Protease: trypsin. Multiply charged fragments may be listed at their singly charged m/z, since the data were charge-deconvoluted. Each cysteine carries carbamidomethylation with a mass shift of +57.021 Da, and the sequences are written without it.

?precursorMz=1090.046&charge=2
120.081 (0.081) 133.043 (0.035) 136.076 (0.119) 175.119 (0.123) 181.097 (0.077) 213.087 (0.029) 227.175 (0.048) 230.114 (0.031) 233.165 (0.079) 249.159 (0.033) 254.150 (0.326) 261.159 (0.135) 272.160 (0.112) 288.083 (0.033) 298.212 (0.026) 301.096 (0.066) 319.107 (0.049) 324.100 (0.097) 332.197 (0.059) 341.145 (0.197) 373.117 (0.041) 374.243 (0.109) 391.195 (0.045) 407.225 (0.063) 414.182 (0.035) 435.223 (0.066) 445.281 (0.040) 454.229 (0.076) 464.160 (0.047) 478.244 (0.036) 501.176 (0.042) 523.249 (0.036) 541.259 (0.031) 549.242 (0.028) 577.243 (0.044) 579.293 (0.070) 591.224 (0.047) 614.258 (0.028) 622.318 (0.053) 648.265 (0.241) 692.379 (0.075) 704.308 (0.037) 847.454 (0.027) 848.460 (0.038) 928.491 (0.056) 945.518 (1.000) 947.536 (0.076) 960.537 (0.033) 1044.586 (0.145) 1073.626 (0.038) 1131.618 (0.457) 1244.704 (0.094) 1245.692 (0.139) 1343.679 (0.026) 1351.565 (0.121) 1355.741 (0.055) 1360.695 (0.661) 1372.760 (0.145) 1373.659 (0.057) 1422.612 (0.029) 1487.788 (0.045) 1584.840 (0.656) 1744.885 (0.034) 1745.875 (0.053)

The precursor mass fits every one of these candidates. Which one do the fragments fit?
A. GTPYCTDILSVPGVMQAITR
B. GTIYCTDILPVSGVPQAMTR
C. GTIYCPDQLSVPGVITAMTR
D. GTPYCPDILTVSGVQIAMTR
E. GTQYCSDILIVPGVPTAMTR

Option C, GTIYCPDQLSVPGVITAMTR. b and y ions with a match: 1 for A, 6 for B, 15 for C, 2 for D and 3 for E.

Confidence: 99%
Fragment matches:
y1	175.119
y4	478.244
y5	579.293
y6	692.379
y8	848.460
y9	945.518
y10	1044.586
y11	1131.618
y12	1244.704
y13	1372.760
y14	1487.788
y15	1584.840
y16	1744.885
b3	272.160
b4	435.223
y9-NH3	928.491
y13-NH3	1355.741
b3-H2O	254.150
b5-H2O	577.243
internal PD	213.087
internal YC	324.100
internal PDQ	341.145
internal CPD	373.117
internal PDQL	454.229
internal CPDQ	501.176
internal PDQLS	541.259
imm. C(cam)	133.043
imm. Y	136.076
y16 isotope	1745.875